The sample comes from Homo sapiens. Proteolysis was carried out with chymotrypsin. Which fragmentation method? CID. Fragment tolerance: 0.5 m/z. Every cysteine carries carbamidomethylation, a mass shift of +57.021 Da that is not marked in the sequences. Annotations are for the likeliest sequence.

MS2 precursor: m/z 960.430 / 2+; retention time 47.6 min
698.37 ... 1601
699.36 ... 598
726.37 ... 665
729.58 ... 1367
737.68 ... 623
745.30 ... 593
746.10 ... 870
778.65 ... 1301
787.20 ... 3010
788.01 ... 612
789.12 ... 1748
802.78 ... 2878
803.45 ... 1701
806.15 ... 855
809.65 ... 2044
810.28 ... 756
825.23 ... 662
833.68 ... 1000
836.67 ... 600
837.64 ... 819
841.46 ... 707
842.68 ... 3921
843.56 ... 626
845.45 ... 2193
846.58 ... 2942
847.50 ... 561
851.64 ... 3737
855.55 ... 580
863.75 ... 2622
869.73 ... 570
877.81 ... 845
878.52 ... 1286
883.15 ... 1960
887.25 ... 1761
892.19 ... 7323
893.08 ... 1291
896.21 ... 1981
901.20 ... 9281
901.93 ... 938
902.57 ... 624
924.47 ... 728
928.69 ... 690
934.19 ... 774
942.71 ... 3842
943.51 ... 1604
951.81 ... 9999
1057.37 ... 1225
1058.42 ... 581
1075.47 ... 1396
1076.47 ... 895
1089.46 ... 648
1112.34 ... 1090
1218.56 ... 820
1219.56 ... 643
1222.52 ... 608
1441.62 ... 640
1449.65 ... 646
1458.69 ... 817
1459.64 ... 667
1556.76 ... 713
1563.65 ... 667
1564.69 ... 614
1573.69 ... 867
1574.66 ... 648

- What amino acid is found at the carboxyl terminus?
  T = threonine.

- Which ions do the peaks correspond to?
  698.37 -> y6; 699.36 -> y6+i; 803.45 -> a7; 845.45 -> y7; 846.58 -> y14²⁺; 851.64 -> b14²⁺; 896.21 -> y15²⁺; 901.20 -> b15²⁺; 951.81 -> p-H2O²⁺; 1057.37 -> b9-H2O; 1075.47 -> b9; 1076.47 -> b9+i; 1089.46 -> y9; 1218.56 -> y10; 1219.56 -> y10+i; 1222.52 -> b10; 1441.62 -> b12-NH3; 1458.69 -> b12; 1459.64 -> b12+i; 1556.76 -> b13-NH3; 1563.65 -> y13; 1564.69 -> y13+i; 1573.69 -> b13; 1574.66 -> b13+i

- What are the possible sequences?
  * EVKDTEEEDFHVDQVT: 99%